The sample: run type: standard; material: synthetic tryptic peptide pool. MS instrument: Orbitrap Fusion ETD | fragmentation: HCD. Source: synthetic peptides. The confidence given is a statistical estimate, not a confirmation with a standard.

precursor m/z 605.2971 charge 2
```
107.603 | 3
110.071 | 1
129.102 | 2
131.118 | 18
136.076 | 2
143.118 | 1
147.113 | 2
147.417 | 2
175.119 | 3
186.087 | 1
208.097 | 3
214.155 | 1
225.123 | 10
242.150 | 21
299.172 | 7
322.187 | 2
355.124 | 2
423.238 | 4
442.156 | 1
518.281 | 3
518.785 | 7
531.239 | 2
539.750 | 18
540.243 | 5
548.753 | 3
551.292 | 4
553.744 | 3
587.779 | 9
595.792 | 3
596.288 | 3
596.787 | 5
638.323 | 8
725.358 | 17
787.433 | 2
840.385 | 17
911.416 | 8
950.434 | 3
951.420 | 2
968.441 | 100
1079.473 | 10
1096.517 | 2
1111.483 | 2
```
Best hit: LQGADSSQTFR [0.99]
Modified residues: none
Precursor mass error: +0.9 ppm
Explained intensity: 78%
Bond coverage: 10 of 10
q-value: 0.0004
Neutral mass: 1208.580 Da
Fragment annotation:
```
107.603 | 3 "n/a"
110.071 | 1 "n/a"
129.102 | 2 "n/a"
131.118 | 18 "n/a"
136.076 | 2 "n/a"
143.118 | 1 "n/a"
147.113 | 2 "n/a"
147.417 | 2 "n/a"
175.119 | 3 "y1"
186.087 | 1 "int. QG"
208.097 | 3 "n/a"
214.155 | 1 "a2"
225.123 | 10 "b2-NH3"
242.150 | 21 "b2"
299.172 | 7 "b3"
322.187 | 2 "y2"
355.124 | 2 "n/a"
423.238 | 4 "y3"
442.156 | 1 "n/a"
518.281 | 3 "n/a"
518.785 | 7 "n/a"
531.239 | 2 "n/a"
539.750 | 18 "y10-H2O(2+)"
540.243 | 5 "y10-NH3(2+)"
548.753 | 3 "y10(2+)"
551.292 | 4 "y4"
553.744 | 3 "n/a"
587.779 | 9 "n/a"
595.792 | 3 "n/a"
596.288 | 3 "p-H2O(2+)"
596.787 | 5 "p-NH3(2+)"
638.323 | 8 "y5"
725.358 | 17 "y6"
787.433 | 2 "n/a"
840.385 | 17 "y7"
911.416 | 8 "y8"
950.434 | 3 "y9-H2O"
951.420 | 2 "y9-NH3"
968.441 | 100 "y9"
1079.473 | 10 "y10-NH3"
1096.517 | 2 "n/a"
1111.483 | 2 "n/a"
```